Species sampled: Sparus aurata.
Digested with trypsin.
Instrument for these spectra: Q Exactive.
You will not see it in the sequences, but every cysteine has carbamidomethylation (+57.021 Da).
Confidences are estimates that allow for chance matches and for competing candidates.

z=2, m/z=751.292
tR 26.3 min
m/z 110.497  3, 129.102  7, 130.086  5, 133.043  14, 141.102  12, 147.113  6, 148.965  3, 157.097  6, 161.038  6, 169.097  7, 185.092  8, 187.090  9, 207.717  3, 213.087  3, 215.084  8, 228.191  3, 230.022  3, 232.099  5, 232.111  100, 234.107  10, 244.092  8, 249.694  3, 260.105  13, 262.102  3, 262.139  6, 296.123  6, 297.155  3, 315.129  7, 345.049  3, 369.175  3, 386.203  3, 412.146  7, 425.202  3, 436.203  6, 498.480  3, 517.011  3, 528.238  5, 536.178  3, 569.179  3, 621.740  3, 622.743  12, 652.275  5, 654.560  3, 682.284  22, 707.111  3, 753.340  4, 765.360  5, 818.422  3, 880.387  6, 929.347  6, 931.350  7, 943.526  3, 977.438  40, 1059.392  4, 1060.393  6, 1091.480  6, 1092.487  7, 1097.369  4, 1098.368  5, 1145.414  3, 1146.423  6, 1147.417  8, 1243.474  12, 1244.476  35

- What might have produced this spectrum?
  1) CVPSESCPCYDK (high)

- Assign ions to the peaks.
  147.113 is y1, 262.139 is y2, 425.202 is y3, 682.284 is y5, 929.347 is y7, 1145.414 is y9, 621.740 is y10++, 260.105 is b2, 129.102 is y1-H2O, 130.086 is y1-NH3, 133.043 is a1, 232.111 is a2, 536.178 is int PCYD

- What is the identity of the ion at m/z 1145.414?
  The identity of the m/z 1145.414 peak is y9: the last 9 residues (SESCPCYDK), charge 1+.

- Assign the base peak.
  At m/z 232.111 the ion is a2, which denotes the first 2 residues (CV), charge 1+, minus CO.

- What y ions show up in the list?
  y1, y2, y3, y5, y7, y9 and y10.

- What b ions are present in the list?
  b2.